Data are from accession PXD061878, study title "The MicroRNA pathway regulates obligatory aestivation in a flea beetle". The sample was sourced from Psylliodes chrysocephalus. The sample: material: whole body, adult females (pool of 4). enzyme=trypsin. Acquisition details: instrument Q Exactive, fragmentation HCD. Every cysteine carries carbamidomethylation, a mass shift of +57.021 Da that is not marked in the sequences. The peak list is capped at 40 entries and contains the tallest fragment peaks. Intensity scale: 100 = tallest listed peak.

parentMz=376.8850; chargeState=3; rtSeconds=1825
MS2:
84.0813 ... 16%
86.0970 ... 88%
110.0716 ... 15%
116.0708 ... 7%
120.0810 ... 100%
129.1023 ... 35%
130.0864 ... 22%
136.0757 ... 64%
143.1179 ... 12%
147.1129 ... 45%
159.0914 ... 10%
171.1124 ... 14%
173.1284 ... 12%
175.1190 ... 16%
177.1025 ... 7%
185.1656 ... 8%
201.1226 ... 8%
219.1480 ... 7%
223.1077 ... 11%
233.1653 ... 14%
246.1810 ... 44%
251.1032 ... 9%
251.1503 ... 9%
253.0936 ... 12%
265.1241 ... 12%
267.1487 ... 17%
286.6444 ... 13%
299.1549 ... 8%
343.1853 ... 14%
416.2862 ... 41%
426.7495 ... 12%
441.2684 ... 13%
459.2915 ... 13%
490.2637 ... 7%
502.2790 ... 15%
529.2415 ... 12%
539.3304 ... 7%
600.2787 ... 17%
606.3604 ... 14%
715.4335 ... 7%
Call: YLHDALGIVK
Confidence: almost certain, 99%
Precursor mass error: -0.6 ppm
Explained intensity: 59%
Bonds covered: 7 of 9
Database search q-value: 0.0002
Protein: Vacuolar protein sorting-associated protein 35 (PSYICH_LOCUS8854, A0A9P0GF31)
Position in protein: 17-26
Taxon: Psylliodes chrysocephalus
Peak identities: 84.08 = immonium K-NH3, 86.10 = immonium L/I, 110.07 = immonium H, 129.10 = y(1)-H2O+, 130.09 = y(1)-NH3+, 136.08 = immonium Y, 143.12 = internal LG-CO, 147.11 = y(1)+, 171.11 = internal LG, 246.18 = y(2)+, 251.15 = internal LH, 253.09 = internal HD, 265.12 = b(4)++, 416.29 = y(4)+, 426.75 = y(8)++, 529.24 = b(4)+, 600.28 = b(5)+, 715.43 = y(7)+